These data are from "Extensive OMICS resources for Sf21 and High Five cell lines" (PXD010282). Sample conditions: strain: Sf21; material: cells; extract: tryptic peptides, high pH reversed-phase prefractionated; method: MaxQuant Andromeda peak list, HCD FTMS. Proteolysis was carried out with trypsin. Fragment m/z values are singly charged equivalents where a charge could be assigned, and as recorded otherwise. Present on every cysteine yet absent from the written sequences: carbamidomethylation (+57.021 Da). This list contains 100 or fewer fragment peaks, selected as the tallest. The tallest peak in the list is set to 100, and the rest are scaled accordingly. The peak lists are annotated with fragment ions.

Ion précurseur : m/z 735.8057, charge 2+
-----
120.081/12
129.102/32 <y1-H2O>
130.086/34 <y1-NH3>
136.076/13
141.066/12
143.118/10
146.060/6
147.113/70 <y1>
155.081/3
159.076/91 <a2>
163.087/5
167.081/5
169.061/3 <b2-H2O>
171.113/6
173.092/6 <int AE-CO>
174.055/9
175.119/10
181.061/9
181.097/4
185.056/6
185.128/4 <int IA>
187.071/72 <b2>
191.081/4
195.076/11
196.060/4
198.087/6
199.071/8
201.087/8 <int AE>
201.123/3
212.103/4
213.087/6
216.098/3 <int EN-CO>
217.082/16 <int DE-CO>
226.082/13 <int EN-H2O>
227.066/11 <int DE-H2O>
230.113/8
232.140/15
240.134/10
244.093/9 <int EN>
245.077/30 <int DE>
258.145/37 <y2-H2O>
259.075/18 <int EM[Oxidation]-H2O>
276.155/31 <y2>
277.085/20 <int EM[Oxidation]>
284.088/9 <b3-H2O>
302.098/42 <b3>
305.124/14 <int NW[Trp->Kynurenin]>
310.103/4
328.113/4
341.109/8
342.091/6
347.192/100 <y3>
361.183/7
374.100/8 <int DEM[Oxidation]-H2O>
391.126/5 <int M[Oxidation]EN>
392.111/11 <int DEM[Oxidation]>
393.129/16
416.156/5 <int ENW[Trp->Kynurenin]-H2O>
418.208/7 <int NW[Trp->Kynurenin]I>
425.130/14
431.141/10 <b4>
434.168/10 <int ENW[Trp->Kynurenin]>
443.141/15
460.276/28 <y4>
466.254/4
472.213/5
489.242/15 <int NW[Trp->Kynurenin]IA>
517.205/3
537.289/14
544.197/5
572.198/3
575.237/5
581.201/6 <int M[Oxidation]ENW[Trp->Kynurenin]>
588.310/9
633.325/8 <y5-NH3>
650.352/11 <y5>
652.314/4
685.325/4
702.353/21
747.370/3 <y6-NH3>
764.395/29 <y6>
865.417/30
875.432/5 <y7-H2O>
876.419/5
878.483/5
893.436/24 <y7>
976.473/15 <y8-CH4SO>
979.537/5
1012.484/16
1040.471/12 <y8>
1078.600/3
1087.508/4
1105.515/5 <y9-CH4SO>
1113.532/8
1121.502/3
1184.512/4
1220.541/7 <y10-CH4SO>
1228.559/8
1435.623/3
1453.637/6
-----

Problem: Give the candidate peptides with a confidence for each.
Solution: DADEM[Oxidation]ENW[Trp->Kynurenin]IAEK
Estimated confidence: fairly confident